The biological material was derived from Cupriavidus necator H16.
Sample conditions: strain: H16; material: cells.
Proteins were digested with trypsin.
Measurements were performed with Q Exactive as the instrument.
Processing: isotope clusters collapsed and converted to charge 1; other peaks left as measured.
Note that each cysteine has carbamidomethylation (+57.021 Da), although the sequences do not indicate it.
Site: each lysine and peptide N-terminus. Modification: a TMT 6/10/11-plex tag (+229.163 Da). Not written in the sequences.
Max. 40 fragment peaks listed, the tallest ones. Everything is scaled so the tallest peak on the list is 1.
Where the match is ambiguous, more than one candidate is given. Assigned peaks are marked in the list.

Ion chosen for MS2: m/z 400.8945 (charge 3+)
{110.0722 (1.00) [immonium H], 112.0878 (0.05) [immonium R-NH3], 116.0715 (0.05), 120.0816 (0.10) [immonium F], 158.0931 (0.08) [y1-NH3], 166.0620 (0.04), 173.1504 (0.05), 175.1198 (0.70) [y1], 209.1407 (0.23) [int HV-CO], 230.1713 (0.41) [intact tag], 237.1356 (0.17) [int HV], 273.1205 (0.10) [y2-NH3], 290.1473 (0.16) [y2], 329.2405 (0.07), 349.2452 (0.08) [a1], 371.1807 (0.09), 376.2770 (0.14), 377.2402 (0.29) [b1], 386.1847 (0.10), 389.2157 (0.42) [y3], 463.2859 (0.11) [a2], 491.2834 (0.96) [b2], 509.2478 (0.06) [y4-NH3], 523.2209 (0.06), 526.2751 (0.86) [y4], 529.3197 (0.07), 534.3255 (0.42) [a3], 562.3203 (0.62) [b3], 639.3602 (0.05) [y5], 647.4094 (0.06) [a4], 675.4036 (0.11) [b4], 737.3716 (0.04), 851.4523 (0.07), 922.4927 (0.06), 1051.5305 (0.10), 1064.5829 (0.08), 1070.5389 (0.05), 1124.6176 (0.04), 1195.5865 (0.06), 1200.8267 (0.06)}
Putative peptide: FNAIHVDR (very strong, 99%)
Modifications: only the fixed ones
Calculated mass: 1199.6614 Da
Mass error: +0.2 ppm
Explained intensity: 85%
Backbone bonds with an ion: 7 of 7
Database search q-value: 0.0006
Observed mass: 1199.662 Da
Peptide ends: one end was not made by the enzyme
Residues the ladder does not order: none